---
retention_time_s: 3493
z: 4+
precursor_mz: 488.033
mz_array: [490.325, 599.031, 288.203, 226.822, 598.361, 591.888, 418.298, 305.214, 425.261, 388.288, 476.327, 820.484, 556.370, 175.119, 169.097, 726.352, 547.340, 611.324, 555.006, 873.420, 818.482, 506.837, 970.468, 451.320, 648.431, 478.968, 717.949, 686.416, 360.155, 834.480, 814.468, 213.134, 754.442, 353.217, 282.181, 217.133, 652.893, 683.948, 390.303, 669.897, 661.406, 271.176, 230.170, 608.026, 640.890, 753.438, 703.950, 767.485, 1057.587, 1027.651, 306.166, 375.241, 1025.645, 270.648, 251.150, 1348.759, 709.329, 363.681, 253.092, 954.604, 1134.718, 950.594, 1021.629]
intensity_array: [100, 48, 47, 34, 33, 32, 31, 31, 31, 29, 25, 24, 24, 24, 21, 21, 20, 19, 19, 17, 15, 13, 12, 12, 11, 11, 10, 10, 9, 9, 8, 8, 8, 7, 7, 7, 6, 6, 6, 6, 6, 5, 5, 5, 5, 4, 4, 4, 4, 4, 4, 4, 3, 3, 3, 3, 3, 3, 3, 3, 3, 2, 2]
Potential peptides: {"[+304.2071]-LEK[+304.2071]PFDADHLR": "99%"}
Modifications: a TMTpro tag on the N-terminus and a TMTpro tag on K3 | Molecular formula: C76[13C]14H143N19[15N]4O24 | Calculated mass: 1948.1027 Da | Matched intensity: 45% | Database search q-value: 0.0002 | Neutral mass: 1948.103 Da | Order not fixed by the main ion series: none
Fragment ions: 175.119 -> y1, 288.203 -> y2, 425.261 -> y3, 213.134 -> y3++, 270.648 -> y4++, 611.324 -> y5, 306.166 -> y5++, 726.352 -> y6, 363.681 -> y6++, 873.420 -> y7, 970.468 -> y8, 418.298 -> b1, 547.340 -> b2, 490.325 -> b3++, 669.897 -> b6++, 271.176 -> y2-NH3, 709.329 -> y6-NH3, 390.303 -> a1, 251.150 -> int HL, 253.092 -> int DH, 360.155 -> int PFD, 305.214 -> cleaved tag

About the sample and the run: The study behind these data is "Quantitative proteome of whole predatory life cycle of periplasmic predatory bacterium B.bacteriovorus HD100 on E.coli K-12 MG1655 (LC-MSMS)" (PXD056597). Taxon: Bdellovibrio bacteriovorus HD100. The sample: strain: HD100 and K-12 MG1655; material: cell pellet; genotype: wild type; medium: Ca/HEPES buffer. Cleavage enzyme: trypsin. The experiment used Orbitrap Fusion Lumos as its mass spectrometer.